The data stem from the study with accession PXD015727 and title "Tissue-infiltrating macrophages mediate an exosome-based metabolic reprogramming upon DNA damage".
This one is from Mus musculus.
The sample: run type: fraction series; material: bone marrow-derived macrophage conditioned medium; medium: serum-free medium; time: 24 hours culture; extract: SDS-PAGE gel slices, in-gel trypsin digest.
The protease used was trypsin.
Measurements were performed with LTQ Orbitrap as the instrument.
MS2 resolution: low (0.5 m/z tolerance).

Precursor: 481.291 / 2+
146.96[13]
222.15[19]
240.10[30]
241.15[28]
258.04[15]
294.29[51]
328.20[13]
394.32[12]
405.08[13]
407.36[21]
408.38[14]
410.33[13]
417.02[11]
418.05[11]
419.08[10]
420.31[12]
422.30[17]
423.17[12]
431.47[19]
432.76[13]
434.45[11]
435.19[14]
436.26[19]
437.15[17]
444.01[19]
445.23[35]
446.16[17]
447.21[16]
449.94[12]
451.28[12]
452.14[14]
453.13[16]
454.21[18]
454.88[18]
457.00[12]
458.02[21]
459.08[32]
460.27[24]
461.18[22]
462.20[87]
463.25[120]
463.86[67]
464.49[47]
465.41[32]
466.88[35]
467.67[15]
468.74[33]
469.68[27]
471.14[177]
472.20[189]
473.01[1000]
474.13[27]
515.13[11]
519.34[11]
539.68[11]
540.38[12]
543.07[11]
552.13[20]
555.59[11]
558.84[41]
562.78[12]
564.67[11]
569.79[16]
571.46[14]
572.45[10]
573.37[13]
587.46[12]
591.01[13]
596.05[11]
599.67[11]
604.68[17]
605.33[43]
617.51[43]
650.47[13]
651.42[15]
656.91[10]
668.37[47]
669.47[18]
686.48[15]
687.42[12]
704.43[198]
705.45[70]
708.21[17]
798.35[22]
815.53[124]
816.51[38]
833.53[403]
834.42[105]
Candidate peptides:
1) KESPLLFK 80%
2) something unlisted 20%
Labelled peaks: 240.10 is b2-18 | 294.29 is y2 | 407.36 is y3 | 472.20 is precursor-18^2+ | 617.51 is y5 | 668.37 is b6 | 669.47 is b6 isotope | 704.43 is y6 | 705.45 is y6 isotope | 798.35 is b7-17 | 815.53 is b7 | 833.53 is y7 | 834.42 is y7 isotope